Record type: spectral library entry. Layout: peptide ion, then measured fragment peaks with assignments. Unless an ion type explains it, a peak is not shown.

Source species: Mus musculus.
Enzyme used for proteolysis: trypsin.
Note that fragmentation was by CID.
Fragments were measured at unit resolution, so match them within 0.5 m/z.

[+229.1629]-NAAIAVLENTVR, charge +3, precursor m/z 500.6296
175.16	4% "y1"
274.28	8% "y2"
335.98	11% "b5(2+)"
366.44	5% "y6(2+)"
375.26	2% "y3"
385.45	43% "b6(2+)"
415.78	3% "y7(2+)"
441.99	64% "b7(2+)"
489.31	10% "y4"
490.32	2% "y4 M+1"
494.91	100% "precursor-H2O(3+)"
599.38	4% "b4"
613.80	9% "b10(2+)"
618.32	24% "y5"
619.29	9% "y5 M+1"
663.45	6% "b11(2+)"
670.33	10% "b5"
671.31	3% "b5 M+1"
731.43	11% "y6"
732.31	3% "y6 M+1"
769.41	9% "b6"
770.38	3% "b6 M+1"
830.39	2% "y7"
831.30	1% "y7 M+1"
P(correct): 0.99